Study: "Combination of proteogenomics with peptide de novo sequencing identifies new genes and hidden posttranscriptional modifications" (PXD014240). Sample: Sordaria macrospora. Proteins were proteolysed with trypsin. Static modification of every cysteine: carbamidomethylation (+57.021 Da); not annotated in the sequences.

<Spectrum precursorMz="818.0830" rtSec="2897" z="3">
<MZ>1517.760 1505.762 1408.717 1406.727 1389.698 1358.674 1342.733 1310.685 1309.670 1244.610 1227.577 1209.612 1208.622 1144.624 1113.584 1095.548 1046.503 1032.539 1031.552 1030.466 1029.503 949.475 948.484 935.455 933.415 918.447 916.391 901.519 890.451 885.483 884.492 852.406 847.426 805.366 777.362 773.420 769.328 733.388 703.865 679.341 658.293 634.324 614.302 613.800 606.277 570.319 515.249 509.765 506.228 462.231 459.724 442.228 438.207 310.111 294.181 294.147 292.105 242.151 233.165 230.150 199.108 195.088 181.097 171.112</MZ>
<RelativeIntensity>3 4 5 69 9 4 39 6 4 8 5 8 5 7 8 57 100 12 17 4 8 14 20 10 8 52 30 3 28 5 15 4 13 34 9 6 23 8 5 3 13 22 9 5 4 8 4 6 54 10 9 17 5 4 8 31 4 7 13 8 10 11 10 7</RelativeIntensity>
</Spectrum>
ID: HGDKGYFIQPTIFTNVKPDM(+15.99)K - 99%
Modified residues: oxidation on M20
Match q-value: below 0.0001
Protein: Aldehyde dehydrogenase (SMACR_08869, A0A8S8ZEQ2)
Position in protein: 372-392
Observed mass: 2451.227 Da
Order taken from the database: H1-G2, G5-Y6, P18-D19, M20-K21
Fragment matches:
171.112,internal PT-CO
181.097,internal PT-H2O
195.088,b2
199.108,internal PT
230.150,y2-CH4SO
242.151,internal IQ
292.105,b3-H2O
294.147,y2
310.111,b3
438.207,b4
442.228,y4-CH4SO
459.724,b8²⁺
462.231,internal FTNV
506.228,y4
515.249,b9-NH3²⁺
570.319,y5-CH4SO
613.800,b11-H2O²⁺
614.302,b11-NH3²⁺
634.324,y5
658.293,b6
679.341,b12²⁺
703.865,y12²⁺
733.388,y6
777.362,a7
805.366,b7
847.426,y7
890.451,a8
918.447,b8
948.484,y8
1031.552,y9-CH4SO
1046.503,b9
1095.548,y9
1208.622,y10
1227.577,b11-NH3
1244.610,b11
1309.670,y11
1342.733,y12-CH4SO
1389.698,y12-NH3
1406.727,y12
1517.760,y13-NH3